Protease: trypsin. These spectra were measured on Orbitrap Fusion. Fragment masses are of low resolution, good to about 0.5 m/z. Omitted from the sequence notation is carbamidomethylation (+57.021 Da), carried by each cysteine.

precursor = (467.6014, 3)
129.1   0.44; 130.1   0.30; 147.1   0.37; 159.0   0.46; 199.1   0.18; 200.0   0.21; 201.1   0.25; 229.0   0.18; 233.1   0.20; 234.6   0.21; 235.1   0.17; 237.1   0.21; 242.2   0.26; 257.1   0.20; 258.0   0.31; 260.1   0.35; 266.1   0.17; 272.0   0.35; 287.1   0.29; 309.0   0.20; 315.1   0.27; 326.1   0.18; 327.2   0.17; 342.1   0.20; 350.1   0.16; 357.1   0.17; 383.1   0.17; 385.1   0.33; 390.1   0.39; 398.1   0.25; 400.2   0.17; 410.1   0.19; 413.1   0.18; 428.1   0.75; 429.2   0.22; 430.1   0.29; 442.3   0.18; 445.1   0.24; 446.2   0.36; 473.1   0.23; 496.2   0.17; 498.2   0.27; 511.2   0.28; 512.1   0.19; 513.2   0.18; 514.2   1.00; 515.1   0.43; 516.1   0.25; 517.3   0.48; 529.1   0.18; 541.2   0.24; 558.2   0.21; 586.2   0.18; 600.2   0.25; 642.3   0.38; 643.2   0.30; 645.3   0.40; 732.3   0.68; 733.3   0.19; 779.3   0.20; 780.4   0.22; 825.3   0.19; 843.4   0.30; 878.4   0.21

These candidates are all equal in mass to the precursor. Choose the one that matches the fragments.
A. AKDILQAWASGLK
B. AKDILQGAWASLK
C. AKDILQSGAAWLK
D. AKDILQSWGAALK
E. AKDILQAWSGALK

C
Looking at matched b and y ions, we get 9 for A, 8 for B, 12 for C, 9 for D and 8 for E.

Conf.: 99%
Fragment ions: 428.1 b4; 732.3 y7; 517.3 y4; 159.0 immonium W; 129.1 y1-H2O; 645.3 y6; 147.1 y1; 446.2 y3; 260.1 y2; 287.1 a3; 315.1 b3; 242.2 y2-H2O; 398.1 b8-H2O 2+; 541.2 b5; 200.0 b2; 733.3 y7 isotope; 410.1 b4-H2O; 326.1 b6-H2O 2+; 400.2 a4